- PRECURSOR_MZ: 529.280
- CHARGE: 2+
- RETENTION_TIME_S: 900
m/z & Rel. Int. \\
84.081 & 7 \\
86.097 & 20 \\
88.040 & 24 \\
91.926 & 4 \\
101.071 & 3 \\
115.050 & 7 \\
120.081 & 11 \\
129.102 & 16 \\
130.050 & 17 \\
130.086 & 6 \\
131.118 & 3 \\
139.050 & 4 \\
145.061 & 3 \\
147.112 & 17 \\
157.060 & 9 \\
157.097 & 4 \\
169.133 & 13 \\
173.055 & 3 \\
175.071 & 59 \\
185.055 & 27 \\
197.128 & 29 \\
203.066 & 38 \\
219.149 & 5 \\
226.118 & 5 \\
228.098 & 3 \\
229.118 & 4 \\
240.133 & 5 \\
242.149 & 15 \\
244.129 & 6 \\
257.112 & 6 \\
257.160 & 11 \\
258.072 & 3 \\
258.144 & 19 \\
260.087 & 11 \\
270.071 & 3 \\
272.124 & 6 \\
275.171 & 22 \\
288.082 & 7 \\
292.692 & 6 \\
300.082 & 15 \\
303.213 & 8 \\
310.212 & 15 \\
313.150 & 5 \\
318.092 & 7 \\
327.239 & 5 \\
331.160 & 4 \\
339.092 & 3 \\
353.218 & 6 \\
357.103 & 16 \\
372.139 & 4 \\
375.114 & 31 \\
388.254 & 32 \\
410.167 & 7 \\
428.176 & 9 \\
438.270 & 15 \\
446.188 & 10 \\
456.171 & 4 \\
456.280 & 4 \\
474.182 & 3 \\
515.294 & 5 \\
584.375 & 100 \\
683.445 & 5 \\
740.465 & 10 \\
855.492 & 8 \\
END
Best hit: DSDGVPVLQK
Match probability: 99%
Modifications: none
Share of listed intensity explained: 80%
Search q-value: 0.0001
Species: Tepidanaerobacter acetatoxydans
Ion assignments: 584.375 = y5 | 175.071 = a2 | 203.066 = b2 | 388.254 = y3 | 375.114 = b4 | 197.128 = int VP | 185.055 = b2-H2O | 88.040 = a1 | 275.171 = y2 | 86.097 = Imm-L/I | 258.144 = y2-NH3 | 147.112 = y1 | 129.102 = y1-H2O | 357.103 = b4-H2O | 300.082 = b3-H2O | 310.212 = int PVL | 242.149 = int LQ | 438.270 = int PVLQ | 169.133 = int VP-CO | 260.087 = int SDG | 257.160 = y2-H2O | 446.188 = a5 | 740.465 = y7 | 855.492 = y8 | 318.092 = b3 | 84.081 = Imm-K-NH3 | 272.124 = int DGV | 292.692 = y5(2+) | 353.218 = int GVPV | 130.086 = y1-NH3 | 683.445 = y6 | 456.171 = b5-H2O | 157.097 = int GV | 474.182 = b5 | 145.061 = int DG-CO | 101.071 = Imm-Q | 173.055 = int DG

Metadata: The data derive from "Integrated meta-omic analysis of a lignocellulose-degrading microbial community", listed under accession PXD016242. Recorded for this sample: organism: SEM1b microbial consortium (Ruminiclostridium thermocellum, Coprothermobacter proteolyticus, Methanothermobacter thermautotrophicus and others); material: cells from culture; medium: spruce cellulose medium; time: 18 h. Enzymatic digestion was performed using trypsin. For these measurements the instrument was Q Exactive and fragmentation was done by HCD.